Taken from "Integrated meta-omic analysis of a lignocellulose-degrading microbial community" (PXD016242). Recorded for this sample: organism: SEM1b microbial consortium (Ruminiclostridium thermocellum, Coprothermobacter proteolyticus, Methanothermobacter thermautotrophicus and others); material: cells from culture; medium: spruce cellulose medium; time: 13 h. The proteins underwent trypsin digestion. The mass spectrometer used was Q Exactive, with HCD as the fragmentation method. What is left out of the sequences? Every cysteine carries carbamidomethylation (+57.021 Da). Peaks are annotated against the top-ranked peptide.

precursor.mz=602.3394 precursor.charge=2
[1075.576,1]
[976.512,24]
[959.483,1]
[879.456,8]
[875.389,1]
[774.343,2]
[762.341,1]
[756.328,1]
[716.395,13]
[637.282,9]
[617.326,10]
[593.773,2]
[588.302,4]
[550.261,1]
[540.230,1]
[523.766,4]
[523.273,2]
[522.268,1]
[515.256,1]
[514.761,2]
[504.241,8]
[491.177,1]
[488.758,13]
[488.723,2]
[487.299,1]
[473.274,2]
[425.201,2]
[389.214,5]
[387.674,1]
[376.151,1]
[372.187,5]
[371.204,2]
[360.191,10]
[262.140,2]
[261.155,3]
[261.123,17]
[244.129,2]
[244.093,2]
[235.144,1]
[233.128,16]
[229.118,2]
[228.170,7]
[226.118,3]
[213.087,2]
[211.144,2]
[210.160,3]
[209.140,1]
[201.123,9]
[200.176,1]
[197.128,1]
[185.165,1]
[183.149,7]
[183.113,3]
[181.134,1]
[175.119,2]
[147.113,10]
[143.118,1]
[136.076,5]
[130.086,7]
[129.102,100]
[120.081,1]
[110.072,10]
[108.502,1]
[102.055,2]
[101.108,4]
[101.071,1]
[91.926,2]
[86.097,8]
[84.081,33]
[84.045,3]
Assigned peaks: 147.113 -> y1; 261.155 -> y2; 389.214 -> y3; 504.241 -> y4; 617.326 -> y5; 716.395 -> y6; 879.456 -> y7; 976.512 -> y8; 488.758 -> y8²⁺; 1075.576 -> y9; 228.170 -> b2; 129.102 -> y1-H2O; 130.086 -> y1-NH3; 244.129 -> y2-NH3; 371.204 -> y3-H2O; 372.187 -> y3-NH3; 959.483 -> y8-NH3; 210.160 -> b2-H2O; 211.144 -> b2-NH3; 101.108 -> a1; 200.176 -> a2; 360.191 -> internal-VPY; 473.274 -> internal-PYVI; 588.302 -> internal-PYVID; 84.045 -> Imm-Q-NH3; 84.081 -> Imm-K-NH3; 86.097 -> Imm-L/I; 101.071 -> Imm-Q; 136.076 -> Imm-Y
Potential peptides:
#1 KVPYVIDQNK - confident, 99%
Formula: C55H90N14O16; Mass error: -1.4 ppm; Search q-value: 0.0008; Source protein: NADH dehydrogenase (Quinone) (Cthe_0341, A3DCA0); Location: 568-577; Residues whose order the peaks leave open: none